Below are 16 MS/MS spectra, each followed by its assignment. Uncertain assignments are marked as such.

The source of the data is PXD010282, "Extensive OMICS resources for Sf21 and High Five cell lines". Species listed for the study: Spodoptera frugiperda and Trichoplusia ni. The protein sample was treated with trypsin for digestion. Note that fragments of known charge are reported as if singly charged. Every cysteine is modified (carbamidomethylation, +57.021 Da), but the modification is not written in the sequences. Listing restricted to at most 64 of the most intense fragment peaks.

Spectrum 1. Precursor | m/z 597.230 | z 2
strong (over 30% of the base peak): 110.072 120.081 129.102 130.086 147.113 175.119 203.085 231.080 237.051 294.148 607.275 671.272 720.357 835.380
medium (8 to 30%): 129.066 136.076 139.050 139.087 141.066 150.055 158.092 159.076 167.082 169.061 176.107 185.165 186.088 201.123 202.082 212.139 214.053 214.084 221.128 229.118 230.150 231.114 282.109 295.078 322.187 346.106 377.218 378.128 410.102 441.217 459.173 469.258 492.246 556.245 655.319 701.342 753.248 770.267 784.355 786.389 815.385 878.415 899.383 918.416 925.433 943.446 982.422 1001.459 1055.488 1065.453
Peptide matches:
* M(+31.99)MDIDDFM(+15.99)K (low)
* MM(+31.99)DIDDFM(+15.99)K (very low)
Assignments (top candidate): imm. F at 120.081, y1-H2O at 129.102, y1-NH3 at 130.086, y1 at 147.113, y2-CH4SO at 230.150, y2 at 294.148, b2 at 295.078, y3-CH4SO at 377.218, internal DDF at 378.128, b3 at 410.102, y3 at 441.217, internal DIDD at 459.173, y4-CH4SO at 492.246, y4 at 556.245, y5-CH4SO at 607.275, y5 at 671.272, y6-CH4SO at 720.357, b6 at 753.248, y6 at 784.355, y7-CH4SO at 835.380, y7 at 899.383

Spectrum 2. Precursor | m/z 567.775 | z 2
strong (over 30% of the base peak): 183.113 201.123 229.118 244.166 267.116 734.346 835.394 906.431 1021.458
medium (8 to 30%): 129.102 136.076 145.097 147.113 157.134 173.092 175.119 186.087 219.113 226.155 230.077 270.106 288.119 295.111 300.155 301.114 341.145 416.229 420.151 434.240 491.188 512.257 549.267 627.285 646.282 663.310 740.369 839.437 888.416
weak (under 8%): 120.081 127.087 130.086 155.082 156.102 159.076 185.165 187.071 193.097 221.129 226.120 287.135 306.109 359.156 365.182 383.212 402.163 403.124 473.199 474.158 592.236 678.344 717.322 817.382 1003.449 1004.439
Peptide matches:
* IDATANDW(+3.99)PK (high)
PTMs: oxidation to kynurenine on W8 | Molecular formula: C49H75N13O18 | Explained intensity: 71% | Bonds covered: 9 of 9
Assignments: y1-H2O at 129.102, y1-NH3 at 130.086, internal AT-CO at 145.097, y1 at 147.113, internal AT-H2O at 155.082, internal DA-CO at 159.076, internal AT at 173.092, internal AN at 186.087, internal DA at 187.071, a2 at 201.123, y2-H2O at 226.155, b2 at 229.118, internal ND at 230.077, y2 at 244.166, internal TAN at 287.135, internal DAT at 288.119, b3 at 300.155, internal AND at 301.114, internal DW(+3.99) at 306.109, internal DATA at 359.156, internal TAND at 402.163, y3-H2O at 416.229, internal NDW(+3.99) at 420.151, y3 at 434.240, internal ANDW(+3.99) at 491.188, y4 at 549.267, y5-NH3 at 646.282, y5 at 663.310, y6-NH3 at 717.322, y6 at 734.346, y7-H2O at 817.382, y7 at 835.394, y8-H2O at 888.416, y8 at 906.431, y9-H2O at 1003.449, y9-NH3 at 1004.439, y9 at 1021.458

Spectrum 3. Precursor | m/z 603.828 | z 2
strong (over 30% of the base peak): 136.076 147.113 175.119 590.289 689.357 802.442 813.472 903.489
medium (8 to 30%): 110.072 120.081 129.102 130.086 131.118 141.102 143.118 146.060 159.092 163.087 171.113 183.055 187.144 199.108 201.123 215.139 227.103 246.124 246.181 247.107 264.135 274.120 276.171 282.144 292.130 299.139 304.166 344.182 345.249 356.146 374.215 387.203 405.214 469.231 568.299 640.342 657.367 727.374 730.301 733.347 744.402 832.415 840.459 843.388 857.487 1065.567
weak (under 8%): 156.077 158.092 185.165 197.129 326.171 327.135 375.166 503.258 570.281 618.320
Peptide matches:
* LW(+3.99)TLVSEQAR (high)
PTMs: oxidation to kynurenine on W2 | Molecular formula: C53H87N15O17 | Explained intensity: 35% | Bonds covered: 7 of 9
Assignments: y1-NH3 at 158.092, imm. W at 159.092, y1 at 175.119, a2 at 276.171, b2 at 304.166, y3 at 374.215, b3-H2O at 387.203, b3 at 405.214, y4 at 503.258, y5 at 590.289, y6 at 689.357, y7 at 802.442, y8 at 903.489

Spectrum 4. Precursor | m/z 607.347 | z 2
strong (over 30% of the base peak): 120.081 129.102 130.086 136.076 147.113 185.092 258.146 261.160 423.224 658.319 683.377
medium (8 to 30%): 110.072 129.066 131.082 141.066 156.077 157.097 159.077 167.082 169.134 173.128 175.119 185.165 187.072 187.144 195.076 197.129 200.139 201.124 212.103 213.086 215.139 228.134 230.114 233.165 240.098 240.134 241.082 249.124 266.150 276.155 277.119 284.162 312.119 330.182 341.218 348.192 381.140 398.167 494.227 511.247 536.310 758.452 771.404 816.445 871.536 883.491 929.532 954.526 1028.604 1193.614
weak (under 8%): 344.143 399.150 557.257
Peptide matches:
* SPVLNIDDVIK as its M+1 isotope (moderate)
Assignments: y1-H2O at 129.102, y1-NH3 at 130.086, y1 at 147.113, a2 at 157.097, b2-H2O at 167.082, b2 at 185.092, b3-H2O at 266.150, b3 at 284.162, y7 at 816.445, y8 at 929.532, y9 at 1028.604

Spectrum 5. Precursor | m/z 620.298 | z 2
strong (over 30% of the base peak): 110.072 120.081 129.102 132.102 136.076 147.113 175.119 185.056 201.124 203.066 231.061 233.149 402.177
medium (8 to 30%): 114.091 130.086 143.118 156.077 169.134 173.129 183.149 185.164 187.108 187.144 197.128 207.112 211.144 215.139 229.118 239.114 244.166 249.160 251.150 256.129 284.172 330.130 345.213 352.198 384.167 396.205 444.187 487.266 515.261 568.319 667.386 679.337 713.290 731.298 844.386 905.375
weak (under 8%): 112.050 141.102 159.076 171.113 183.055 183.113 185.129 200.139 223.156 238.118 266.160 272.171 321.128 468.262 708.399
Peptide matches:
* DDVYTHLYTL (very high)
PTMs: none | Molecular formula: C57H82N12O19 | Explained intensity: 42% | Bonds covered: 6 of 9 | Peptide ends: one end was not made by the enzyme
Assignments: imm. H at 110.072, y1-H2O at 114.091, y1 at 132.102, imm. Y at 136.076, a2 at 203.066, y2-H2O at 215.139, b2 at 231.061, y2 at 233.149, b3 at 330.130, internal THL at 352.198, internal YTH-H2O at 384.167, internal YTH at 402.177, internal YTHL at 515.261, b6-H2O at 713.290, b6 at 731.298, b7 at 844.386

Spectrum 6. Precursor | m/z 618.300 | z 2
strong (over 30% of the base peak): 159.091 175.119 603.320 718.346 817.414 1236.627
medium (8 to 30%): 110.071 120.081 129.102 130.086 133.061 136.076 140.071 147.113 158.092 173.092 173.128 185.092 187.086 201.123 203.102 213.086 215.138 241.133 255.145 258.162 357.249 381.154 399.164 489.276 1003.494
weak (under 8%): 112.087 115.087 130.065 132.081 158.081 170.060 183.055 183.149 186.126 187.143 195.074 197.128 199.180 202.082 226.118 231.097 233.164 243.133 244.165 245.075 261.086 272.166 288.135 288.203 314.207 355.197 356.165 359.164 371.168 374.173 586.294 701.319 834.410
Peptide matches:
* ETWVDNSNIR as its M+2 isotope (very high)
PTMs: none | Molecular formula: C52H80N16O19 | Explained intensity: 47% | Bonds covered: 7 of 9
Assignments: imm. R-NH3 at 112.087, y1-NH3 at 158.092, imm. W at 159.091, y1 at 175.119, internal NS at 202.082, a2 at 203.102, b2-H2O at 213.086, b2 at 231.097, internal TW at 288.135, y2 at 288.203, b3-H2O at 399.164, y4 at 489.276, y5-NH3 at 586.294, y5 at 603.320, y6-NH3 at 701.319, y6 at 718.346, y7 at 817.414, y8 at 1003.494

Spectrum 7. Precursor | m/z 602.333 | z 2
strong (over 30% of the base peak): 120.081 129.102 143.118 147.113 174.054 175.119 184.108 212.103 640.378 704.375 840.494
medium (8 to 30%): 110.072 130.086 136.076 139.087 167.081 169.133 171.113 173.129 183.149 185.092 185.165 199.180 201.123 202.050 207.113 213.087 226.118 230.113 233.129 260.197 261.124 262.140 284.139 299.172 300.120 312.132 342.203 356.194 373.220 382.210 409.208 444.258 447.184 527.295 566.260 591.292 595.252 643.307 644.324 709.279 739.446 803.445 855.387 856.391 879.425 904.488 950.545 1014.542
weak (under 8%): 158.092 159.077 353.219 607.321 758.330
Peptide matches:
* GLQTVIM(+15.99)APTR as its M+1 isotope (very high)
PTMs: oxidation on M7 | Molecular formula: C51H91N15O16S | Explained intensity: 38% | Bonds covered: 8 of 10
Assignments: a2 at 143.118, y1-NH3 at 158.092, b2 at 171.113, y1 at 175.119, b3 at 299.172, y3-NH3 at 356.194, y3 at 373.220, b4-H2O at 382.210, y4 at 444.258, y5-CH4SO at 527.295, y5 at 591.292, y6-CH4SO at 640.378, y6 at 704.375, y7-CH4SO at 739.446, y7 at 803.445, y8-CH4SO at 840.494, y8 at 904.488, y9-H2O at 1014.542

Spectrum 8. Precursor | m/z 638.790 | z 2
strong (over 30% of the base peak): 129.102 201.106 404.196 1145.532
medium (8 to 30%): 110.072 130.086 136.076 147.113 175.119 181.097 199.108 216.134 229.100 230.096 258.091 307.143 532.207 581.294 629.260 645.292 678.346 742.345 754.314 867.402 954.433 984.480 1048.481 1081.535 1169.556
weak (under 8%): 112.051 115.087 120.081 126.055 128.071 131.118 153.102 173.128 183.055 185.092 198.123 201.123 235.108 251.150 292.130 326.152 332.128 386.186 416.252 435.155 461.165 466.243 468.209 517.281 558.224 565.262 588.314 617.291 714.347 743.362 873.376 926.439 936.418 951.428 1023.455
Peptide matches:
* MPPSM(+15.99)EAIPCK (very high)
PTMs: oxidation on M5 | Molecular formula: C53H89N13O17S3 | Explained intensity: 53% | Bonds covered: 8 of 10
Assignments: y1-H2O at 129.102, y1-NH3 at 130.086, y1 at 147.113, a2 at 201.106, b2 at 229.100, y2 at 307.143, b3 at 326.152, internal PSM(+15.99) at 332.128, y3-H2O at 386.186, y3 at 404.196, internal SM(+15.99)EA at 435.155, y4 at 517.281, internal PSM(+15.99)EA at 532.207, internal PPSM(+15.99)E at 558.224, y5 at 588.314, internal PPSM(+15.99)EA at 629.260, internal PSM(+15.99)EAI at 645.292, b8 at 873.376, y8 at 951.428, y9-CH4SO at 984.480, y9 at 1048.481, y10-CH4SO at 1081.535, y10 at 1145.532

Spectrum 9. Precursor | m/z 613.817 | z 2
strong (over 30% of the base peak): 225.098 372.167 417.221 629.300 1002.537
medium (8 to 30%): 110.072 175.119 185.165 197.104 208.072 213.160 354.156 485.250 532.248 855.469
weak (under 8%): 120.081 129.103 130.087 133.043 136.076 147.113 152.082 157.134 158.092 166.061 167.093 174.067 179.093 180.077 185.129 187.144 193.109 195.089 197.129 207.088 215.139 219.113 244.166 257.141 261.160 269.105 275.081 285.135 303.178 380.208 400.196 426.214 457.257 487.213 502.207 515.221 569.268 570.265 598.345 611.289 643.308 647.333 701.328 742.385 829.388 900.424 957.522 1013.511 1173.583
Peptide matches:
* SHFLLPN(+0.98)NQR (very high)
PTMs: deamidation on N7 | Molecular formula: C54H83N17O16 | Explained intensity: 72% | Bonds covered: 8 of 9
Assignments: imm. H at 110.072, imm. F at 120.081, y1-NH3 at 158.092, y1 at 175.119, a2 at 197.104, b2-H2O at 207.088, b2 at 225.098, internal HF-CO at 257.141, internal FL at 261.160, internal HF at 285.135, y2 at 303.178, b3-H2O at 354.156, b3 at 372.167, y3-NH3 at 400.196, y3 at 417.221, a4 at 457.257, b4 at 485.250, y4-NH3 at 515.221, y4 at 532.248, y5 at 629.300, y6 at 742.385, y7 at 855.469, y8 at 1002.537

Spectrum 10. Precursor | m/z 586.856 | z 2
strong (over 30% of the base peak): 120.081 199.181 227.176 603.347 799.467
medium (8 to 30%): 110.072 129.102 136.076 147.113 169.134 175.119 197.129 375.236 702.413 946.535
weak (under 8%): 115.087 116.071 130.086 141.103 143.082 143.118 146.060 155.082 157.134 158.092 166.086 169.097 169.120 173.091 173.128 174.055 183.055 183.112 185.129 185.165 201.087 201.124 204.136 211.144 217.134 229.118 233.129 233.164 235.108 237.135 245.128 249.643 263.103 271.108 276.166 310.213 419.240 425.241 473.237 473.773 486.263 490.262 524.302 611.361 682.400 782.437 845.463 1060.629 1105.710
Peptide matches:
* ILFPVLDVTR (very high)
PTMs: none | Molecular formula: C56H93N13O14 | Explained intensity: 80% | Bonds covered: 8 of 9 | Peptide ends: one end was not made by the enzyme
Assignments: imm. F at 120.081, y1-NH3 at 158.092, internal PV-CO at 169.134, internal VT-CO at 173.128, y1 at 175.119, internal VT-H2O at 183.112, internal PV at 197.129, a2 at 199.181, internal VT at 201.124, internal FP-CO at 217.134, b2 at 227.176, internal LD at 229.118, internal FP at 245.128, y2 at 276.166, internal PVL at 310.213, y3 at 375.236, internal PVLD at 425.241, y4-NH3 at 473.237, y8^2 at 473.773, y4 at 490.262, y5 at 603.347, y6 at 702.413, y7-NH3 at 782.437, y7 at 799.467, y8 at 946.535

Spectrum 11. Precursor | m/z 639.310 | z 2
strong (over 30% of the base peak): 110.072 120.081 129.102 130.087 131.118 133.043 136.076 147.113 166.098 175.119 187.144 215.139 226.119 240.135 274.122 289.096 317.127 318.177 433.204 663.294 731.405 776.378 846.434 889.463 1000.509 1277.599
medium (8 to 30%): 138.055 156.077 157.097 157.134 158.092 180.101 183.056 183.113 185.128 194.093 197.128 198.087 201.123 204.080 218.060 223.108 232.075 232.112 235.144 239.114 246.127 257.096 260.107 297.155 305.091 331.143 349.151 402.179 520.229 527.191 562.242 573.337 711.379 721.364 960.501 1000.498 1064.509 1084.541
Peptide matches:
* VGCALLTEDGNK as its M+1 isotope (high)
PTMs: only the fixed ones | Molecular formula: C52H89N15O20S | Explained intensity: 30% | Bonds covered: 9 of 11
Assignments: a2 at 129.102, y1-NH3 at 130.087, imm. C(cam) at 133.043, y1 at 147.113, b2 at 157.097, internal GCA at 289.096, b3 at 317.127, y3 at 318.177, internal GCAL at 402.179, y4 at 433.204, y5 at 562.242, y6 at 663.294, y7 at 776.378, y8 at 889.463, y9 at 960.501

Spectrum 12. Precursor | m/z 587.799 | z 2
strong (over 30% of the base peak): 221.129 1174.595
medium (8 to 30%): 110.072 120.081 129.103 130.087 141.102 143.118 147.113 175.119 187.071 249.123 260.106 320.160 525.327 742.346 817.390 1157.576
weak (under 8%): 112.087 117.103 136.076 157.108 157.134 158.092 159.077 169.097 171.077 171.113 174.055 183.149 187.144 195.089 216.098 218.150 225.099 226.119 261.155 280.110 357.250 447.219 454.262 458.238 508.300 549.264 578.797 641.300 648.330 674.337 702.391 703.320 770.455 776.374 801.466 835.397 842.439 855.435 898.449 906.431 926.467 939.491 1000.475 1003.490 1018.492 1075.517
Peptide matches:
* TFAITGHGENK (high)
PTMs: none | Molecular formula: C51H79N15O17 | Explained intensity: 31% | Bonds covered: 7 of 10 | Peptide ends: one end was not made by the enzyme
Assignments: imm. H at 110.072, imm. F at 120.081, y1-H2O at 129.103, y1-NH3 at 130.087, y1 at 147.113, a2 at 221.129, b2 at 249.123, y2 at 261.155, b3 at 320.160, y4 at 447.219, parent-H2O^2 at 578.797, y6 at 641.300, y7 at 742.346, y8 at 855.435, y9 at 926.467

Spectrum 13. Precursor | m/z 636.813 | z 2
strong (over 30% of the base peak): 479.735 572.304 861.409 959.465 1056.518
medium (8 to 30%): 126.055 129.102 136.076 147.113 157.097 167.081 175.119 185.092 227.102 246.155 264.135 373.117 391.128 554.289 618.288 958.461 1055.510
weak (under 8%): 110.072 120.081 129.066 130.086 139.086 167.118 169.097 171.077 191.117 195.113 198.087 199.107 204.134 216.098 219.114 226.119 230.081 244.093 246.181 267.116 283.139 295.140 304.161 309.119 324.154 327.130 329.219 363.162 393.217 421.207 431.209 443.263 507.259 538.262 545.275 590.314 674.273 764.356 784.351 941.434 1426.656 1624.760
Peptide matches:
* AGSPPPEPAYER as its M+2 isotope (high)
PTMs: none | Molecular formula: C56H83N15O19 | Explained intensity: 53% | Bonds covered: 8 of 11
Assignments: b2 at 129.066, imm. Y at 136.076, y1 at 175.119, b3-H2O at 198.087, b3 at 216.098, b4-H2O at 295.140, y2 at 304.161, internal PPE at 324.154, internal PPPE at 421.207, y7^2 at 431.209, y8^2 at 479.735, b6 at 507.259, y4 at 538.262, b7-H2O at 618.288, y6 at 764.356, y7 at 861.409, y8-NH3 at 941.434, y8 at 958.461, y8 M+1 at 959.465, y9 at 1055.510, y9 M+1 at 1056.518

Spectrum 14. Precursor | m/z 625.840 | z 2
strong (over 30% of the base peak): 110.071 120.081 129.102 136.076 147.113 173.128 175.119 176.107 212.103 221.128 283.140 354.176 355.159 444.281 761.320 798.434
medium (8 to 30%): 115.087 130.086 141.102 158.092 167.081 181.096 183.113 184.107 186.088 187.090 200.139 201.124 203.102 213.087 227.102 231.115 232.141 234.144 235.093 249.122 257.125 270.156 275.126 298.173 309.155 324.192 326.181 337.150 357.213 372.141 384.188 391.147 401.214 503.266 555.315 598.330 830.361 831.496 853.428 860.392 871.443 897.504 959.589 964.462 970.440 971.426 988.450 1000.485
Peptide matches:
* PNAAVPEQPLSK (very high)
PTMs: none | Molecular formula: C55H91N15O18 | Explained intensity: 38% | Bonds covered: 7 of 11
Assignments: y1-H2O at 129.102, y1-NH3 at 130.086, y1 at 147.113, a2 at 184.107, b2 at 212.103, y2 at 234.144, internal NAA at 257.125, b3 at 283.140, internal PLS at 298.173, a4 at 326.181, b4-NH3 at 337.150, b4 at 354.176, internal PEQ at 355.159, y4 at 444.281, y5-NH3 at 555.315, y7 at 798.434, y8 at 897.504

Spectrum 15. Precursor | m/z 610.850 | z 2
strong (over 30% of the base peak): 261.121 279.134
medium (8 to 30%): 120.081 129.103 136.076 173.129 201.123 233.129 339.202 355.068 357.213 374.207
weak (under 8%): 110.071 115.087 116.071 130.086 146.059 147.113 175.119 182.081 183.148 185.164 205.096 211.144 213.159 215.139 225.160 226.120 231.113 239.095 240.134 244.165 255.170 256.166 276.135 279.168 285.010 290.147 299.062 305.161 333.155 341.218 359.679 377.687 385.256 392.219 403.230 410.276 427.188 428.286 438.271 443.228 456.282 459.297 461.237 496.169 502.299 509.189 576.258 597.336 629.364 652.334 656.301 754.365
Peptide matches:
* SIVGVIPYLPY (very high)
PTMs: none | Molecular formula: C61H93N11O15 | Explained intensity: 62% | Bonds covered: 7 of 10 | Peptide ends: one end was not made by the enzyme
Assignments: imm. Y at 136.076, a2 at 173.129, y1 at 182.081, internal IP-CO at 183.148, internal IV-CO at 185.164, b2 at 201.123, internal IP at 211.144, internal IV at 213.159, internal VGV at 256.166, y2-H2O at 261.121, y2 at 279.134, b4-H2O at 339.202, b4 at 357.213, y3-H2O at 374.207, y3 at 392.219, a5 at 428.286, b5-H2O at 438.271, b5 at 456.282, y5 at 652.334

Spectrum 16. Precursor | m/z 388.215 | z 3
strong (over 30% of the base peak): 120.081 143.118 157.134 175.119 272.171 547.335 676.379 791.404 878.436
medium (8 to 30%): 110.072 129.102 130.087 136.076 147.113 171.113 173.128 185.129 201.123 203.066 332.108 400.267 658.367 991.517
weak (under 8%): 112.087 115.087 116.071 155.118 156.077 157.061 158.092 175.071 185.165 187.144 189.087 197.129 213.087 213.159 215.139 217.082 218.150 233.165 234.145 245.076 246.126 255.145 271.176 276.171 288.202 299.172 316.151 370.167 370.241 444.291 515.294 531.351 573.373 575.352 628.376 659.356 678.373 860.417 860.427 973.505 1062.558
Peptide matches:
* VALSDEFKPR as its M+1 isotope (very high)
PTMs: none | Molecular formula: C52H84N14O16 | Explained intensity: 74% | Bonds covered: 9 of 9
Assignments: imm. R-NH3 at 112.087, imm. F at 120.081, a2 at 143.118, internal AL-CO at 157.134, y1-NH3 at 158.092, b2 at 171.113, internal LS-CO at 173.128, internal SD-CO at 175.071, y1 at 175.119, internal AL at 185.129, internal LS at 201.123, internal SD at 203.066, internal DE-CO at 217.082, internal DE at 245.076, y2-NH3 at 255.145, y2 at 272.171, internal FK at 276.171, internal LSD at 316.151, internal SDE at 332.108, y3 at 400.267, y4 at 547.335, y5-H2O at 658.367, y5-NH3 at 659.356, y5 at 676.379, y6 at 791.404, y7-H2O at 860.427, y7 at 878.436, y8-H2O at 973.505, y8 at 991.517, y9 at 1062.558